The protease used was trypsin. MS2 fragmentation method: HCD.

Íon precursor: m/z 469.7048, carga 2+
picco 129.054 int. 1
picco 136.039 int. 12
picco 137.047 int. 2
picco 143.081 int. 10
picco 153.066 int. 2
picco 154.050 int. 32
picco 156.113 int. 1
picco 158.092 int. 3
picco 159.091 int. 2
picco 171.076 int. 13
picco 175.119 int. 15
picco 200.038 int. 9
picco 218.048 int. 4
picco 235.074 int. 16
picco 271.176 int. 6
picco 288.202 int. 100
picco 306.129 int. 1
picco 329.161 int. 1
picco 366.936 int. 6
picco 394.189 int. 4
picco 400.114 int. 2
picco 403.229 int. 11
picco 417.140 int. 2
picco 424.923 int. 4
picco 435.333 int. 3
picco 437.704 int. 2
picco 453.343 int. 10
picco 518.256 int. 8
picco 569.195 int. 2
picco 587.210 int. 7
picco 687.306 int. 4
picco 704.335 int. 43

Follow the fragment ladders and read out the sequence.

Charge 2+ and m/z 469.7048 put the neutral mass of the precursor at 937.395 Da.

The y series goes from the C-terminus, and its starting value is water plus a proton (19.018):
y1 175.119: +156.101 = R
y2 288.202: +113.083 = L/I
y3 403.229: +115.027 = D
y4 518.256: +115.027 = D
y5 704.335: +186.079 = W
From the end of the y ladder to the whole peptide (MH+): 234.07 = a gap that may be M(+15.99) + S (this step gives no order)

From these steps alone: [gap 234.07]WDDLR. Any L could be I.

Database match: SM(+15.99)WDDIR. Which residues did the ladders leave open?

- SM(+15.99): calculated 234.067, observed 234.07
The peptide's calculated mass is 937.396 Da.

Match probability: 99%
Identified fragments: y1-NH3 158.092 | immonium W 159.091 | b2-CH4SO 171.076 | y1 175.119 | b2 235.074 | y2-NH3 271.176 | y2 288.202 | y3 403.229 | WDD internal 417.140 | prec-CH4SO^2 437.704 | y4 518.256 | b5-CH4SO 587.210 | y5-NH3 687.306 | y5 704.335